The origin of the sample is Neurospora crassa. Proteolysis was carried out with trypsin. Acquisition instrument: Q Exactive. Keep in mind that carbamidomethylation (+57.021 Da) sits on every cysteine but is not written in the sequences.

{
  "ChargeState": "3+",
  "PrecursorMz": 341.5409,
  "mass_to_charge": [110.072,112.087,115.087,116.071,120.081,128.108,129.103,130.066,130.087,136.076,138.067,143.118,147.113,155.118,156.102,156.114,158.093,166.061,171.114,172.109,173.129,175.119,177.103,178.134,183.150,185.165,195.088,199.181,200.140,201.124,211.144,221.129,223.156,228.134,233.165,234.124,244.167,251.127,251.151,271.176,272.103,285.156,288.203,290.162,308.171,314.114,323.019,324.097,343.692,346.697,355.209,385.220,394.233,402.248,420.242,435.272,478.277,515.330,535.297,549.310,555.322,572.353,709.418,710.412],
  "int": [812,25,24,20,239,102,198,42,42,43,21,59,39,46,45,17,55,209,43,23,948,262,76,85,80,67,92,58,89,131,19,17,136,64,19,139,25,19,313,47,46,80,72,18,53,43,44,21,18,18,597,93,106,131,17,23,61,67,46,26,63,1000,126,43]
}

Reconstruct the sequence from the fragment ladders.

The precursor ion (m/z 341.5409, charge 3+) has a neutral mass of 1021.601 Da.

Beginning at water plus a proton (19.018), read the y ions from the C-terminus:
y1 175.119: +156.101 = R
y2 288.203: +113.084 = L/I
y3 402.248: +114.045 = N
y4 515.330: +113.082 = L/I
y5 572.353: +57.023 = G
y6 709.418: +137.065 = H
Remainder from the last y ion to MH+: 313.19 = a stretch of undetermined residues

Putting the steps together: [313.19]HGLNLR. This is not a full sequence. Leu and Ile weigh the same, so both are written L.

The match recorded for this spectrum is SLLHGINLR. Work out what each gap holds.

SLL accounts for the 313.19 gap (calc. 313.200).
The whole peptide comes to 1021.603 Da, against 1021.601 measured.

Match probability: 99%
Identified fragments:
175.119,y(1) +R
288.203,y(2) +L
402.248,y(3) +N
515.330,y(4) +I
572.353,y(5) +G
709.418,y(6) +H
355.209,y(6)++
201.124,b(2) +SL
158.093,y(1)-NH3
271.176,y(2)-NH3
385.220,y(3)-NH3
555.322,y(5)-NH3
346.697,y(6)-NH3++
173.129,a(2)
143.118,int GI-CO
171.114,int GI
195.088,int HG
200.140,int IN-CO
223.156,int LH-CO
228.134,int IN
251.151,int LH
285.156,int GIN
308.171,int LHG
110.072,imm. H
112.087,imm. R-NH3